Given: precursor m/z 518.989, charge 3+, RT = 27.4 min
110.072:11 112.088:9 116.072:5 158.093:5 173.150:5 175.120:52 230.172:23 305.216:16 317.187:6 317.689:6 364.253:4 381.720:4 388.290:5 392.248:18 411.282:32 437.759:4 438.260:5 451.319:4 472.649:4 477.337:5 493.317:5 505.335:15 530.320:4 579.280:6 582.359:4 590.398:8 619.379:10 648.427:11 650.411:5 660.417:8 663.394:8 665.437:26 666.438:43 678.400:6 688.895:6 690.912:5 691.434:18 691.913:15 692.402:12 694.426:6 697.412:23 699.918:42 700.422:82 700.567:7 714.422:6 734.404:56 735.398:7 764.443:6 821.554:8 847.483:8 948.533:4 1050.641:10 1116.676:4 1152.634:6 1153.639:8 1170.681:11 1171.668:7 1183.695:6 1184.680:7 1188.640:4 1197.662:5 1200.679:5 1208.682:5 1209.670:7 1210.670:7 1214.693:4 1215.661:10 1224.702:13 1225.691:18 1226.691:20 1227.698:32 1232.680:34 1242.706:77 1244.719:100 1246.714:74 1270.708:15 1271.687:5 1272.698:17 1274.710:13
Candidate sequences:
* (+304.21)-SLNDITK(+304.21)R [high, 99%]
Modifications: a TMTpro tag on the N-terminus and a TMTpro tag on K7
Formula: C55[13C]14H121N15[15N]4O20
Theoretical neutral mass: 1553.9386 Da
Bonds covered: 7 of 7
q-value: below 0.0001
Protein's organism: Mus musculus
Observed mass: 1553.945 Da
Residues the ladder does not order: none
Peaks accounted for:
112.09 imm R-NH3
158.09 y1-NH3
175.12 y1
305.22 cleaved tag
364.25 a1
392.25 b1
411.28 y4^2
477.34 a2
505.34 b2
582.36 y7^2
590.40 y2-NH3
619.38 b3
690.91 b7^2
691.43 y3-NH3
734.40 b4
821.55 y4
847.48 b5
948.53 b6
1050.64 y6

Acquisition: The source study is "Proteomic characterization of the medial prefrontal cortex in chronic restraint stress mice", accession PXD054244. The sample comes from Mus musculus. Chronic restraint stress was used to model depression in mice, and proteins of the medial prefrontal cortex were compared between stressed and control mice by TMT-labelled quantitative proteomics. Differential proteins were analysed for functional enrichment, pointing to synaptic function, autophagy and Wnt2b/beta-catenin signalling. Sample conditions: material: medial prefrontal cortex. The protein sample was treated with trypsin for digestion. The experiment used Orbitrap Fusion Lumos as its mass spectrometer.